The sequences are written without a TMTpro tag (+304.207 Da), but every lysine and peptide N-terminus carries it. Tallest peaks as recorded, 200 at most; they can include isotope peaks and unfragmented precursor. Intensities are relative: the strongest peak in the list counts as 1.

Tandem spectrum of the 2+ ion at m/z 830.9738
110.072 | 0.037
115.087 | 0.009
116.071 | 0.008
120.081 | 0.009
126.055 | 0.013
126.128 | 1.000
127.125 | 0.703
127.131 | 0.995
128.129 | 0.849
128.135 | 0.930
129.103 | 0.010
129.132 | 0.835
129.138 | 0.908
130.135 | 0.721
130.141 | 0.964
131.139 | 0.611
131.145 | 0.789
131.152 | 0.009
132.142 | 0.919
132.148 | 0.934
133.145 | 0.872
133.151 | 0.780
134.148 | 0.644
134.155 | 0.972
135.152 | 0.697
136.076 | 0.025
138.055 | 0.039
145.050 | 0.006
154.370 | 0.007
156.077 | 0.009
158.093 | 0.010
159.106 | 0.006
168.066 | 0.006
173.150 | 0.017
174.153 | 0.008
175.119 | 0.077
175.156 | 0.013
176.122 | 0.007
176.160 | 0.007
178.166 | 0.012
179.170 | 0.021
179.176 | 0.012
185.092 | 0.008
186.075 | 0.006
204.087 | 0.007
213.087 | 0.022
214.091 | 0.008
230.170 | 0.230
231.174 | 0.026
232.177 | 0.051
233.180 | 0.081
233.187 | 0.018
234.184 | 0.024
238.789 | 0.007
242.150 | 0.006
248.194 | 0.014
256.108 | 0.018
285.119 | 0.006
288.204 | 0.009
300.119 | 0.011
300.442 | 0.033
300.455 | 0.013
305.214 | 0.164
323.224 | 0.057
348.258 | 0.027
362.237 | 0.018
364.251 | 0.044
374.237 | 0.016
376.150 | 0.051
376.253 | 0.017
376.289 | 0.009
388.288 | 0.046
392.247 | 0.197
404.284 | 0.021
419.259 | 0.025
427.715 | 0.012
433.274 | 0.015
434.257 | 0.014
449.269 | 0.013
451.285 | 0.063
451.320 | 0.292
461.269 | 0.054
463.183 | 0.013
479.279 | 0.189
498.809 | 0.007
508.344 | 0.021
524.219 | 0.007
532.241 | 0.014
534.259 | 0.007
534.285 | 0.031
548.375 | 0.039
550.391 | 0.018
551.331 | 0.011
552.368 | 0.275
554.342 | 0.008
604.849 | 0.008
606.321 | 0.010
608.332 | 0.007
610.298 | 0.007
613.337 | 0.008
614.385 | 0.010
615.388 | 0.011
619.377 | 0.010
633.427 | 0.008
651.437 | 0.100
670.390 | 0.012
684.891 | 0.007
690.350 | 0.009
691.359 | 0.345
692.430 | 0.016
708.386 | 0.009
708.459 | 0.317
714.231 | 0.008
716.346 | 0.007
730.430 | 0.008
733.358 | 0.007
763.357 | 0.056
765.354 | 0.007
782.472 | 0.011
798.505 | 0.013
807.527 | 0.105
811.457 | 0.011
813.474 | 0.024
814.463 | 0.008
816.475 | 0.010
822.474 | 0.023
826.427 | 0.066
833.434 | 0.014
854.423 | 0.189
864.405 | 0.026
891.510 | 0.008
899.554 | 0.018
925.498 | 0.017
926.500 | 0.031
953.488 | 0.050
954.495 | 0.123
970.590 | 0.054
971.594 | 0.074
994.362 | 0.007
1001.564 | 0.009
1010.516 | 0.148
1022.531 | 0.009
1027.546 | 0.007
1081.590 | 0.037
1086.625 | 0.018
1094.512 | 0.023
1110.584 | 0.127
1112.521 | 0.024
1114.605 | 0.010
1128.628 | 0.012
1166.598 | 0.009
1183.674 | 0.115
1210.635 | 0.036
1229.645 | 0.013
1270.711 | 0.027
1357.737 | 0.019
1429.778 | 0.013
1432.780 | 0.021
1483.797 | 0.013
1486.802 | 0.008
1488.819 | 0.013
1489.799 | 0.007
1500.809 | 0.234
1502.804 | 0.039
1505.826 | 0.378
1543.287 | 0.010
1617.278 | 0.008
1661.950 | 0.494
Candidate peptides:
1. SSPDYVGVTK [high]
Modified residues: only the fixed ones | Chemical formula: C62[13C]14H123N13[15N]4O23 | Calculated monoisotopic mass: 1659.9329 Da | Mass error: +0.1 ppm | Intensity explained: 83% | Cleavages seen: 8 of 9 | Protein's organism: Homo sapiens
Fragment matches: 126.128 tag reporter; 127.131 tag reporter; 134.155 tag reporter; 130.141 tag reporter; 132.148 tag reporter; 128.135 tag reporter; 132.142 tag reporter; 129.138 tag reporter; 133.145 tag reporter; 128.129 tag reporter; 129.132 tag reporter; 131.145 tag reporter; 133.151 tag reporter; 130.135 tag reporter; 127.125 tag reporter; 135.152 tag reporter; 134.148 tag reporter; 131.139 tag reporter; 691.359 b4; 708.459 y4; 451.320 y1; 552.368 y2; 392.247 b1; 854.423 b5; 479.279 b2; 305.214 whole tag; 1010.516 b7; 807.527 y5; 651.437 y3; 826.427 a5; 451.285 a2; 970.590 y6; 461.269 b2-H2O; 376.150 int(PDY); 953.488 b6; 364.251 a1; 1210.635 b9; 136.076 imm Y; 213.087 int(PD); 925.498 a6; 532.241 int(PDYVG); 463.183 int(SPDY); 300.119 int(SPD); 214.091 int(PD)+i; 185.092 int(SP); 633.427 y3-H2O

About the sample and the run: Taxon: Homo sapiens. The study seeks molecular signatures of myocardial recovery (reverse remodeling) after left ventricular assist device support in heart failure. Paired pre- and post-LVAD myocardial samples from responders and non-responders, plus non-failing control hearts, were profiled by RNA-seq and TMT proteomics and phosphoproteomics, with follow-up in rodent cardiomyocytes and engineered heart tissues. The digesting enzyme was trypsin. Instrument = Q Exactive HF-X. Charge deconvolution was applied to those fragments whose charge was readable.